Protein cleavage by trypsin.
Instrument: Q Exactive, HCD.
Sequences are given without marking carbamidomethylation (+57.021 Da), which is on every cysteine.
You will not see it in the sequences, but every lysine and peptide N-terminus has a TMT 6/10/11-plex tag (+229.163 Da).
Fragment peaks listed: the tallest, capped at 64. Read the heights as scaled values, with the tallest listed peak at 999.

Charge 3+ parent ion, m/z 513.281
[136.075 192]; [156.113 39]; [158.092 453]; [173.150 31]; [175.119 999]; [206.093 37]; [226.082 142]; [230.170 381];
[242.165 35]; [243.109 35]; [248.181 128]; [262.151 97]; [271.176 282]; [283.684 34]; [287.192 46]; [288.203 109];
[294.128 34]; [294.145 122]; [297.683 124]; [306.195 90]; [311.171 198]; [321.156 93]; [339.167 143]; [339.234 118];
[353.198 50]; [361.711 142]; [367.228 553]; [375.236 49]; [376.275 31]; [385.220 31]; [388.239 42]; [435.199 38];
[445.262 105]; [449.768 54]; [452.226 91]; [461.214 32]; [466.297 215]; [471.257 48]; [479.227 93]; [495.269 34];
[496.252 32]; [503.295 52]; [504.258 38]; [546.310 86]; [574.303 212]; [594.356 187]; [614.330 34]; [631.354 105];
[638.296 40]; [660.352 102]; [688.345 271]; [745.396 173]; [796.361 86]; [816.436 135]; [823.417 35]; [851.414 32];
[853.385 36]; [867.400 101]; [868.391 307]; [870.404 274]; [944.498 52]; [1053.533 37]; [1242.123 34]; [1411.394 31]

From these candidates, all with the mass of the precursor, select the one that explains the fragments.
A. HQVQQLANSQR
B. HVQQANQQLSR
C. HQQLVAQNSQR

B = HVQQANQQLSR. Match counts for b and y ions: 8 for A, 13 for B and 3 for C.

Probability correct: 90%
Ions assigned: 175.119 (y1) | 367.228 (b1) | 158.092 (y1-NH3) | 230.170 (intact tag) | 466.297 (b2) | 594.356 (b3) | 745.396 (y6) | 361.711 (b4++) | 816.436 (y7) | 297.683 (b3++) | 339.234 (a1) | 631.354 (y5) | 262.151 (y2) | 944.498 (y8) | 503.295 (y4) | 353.198 (b4-NH3++) | 375.236 (y3) | 243.109 (NQ internal) | 614.330 (y5-NH3)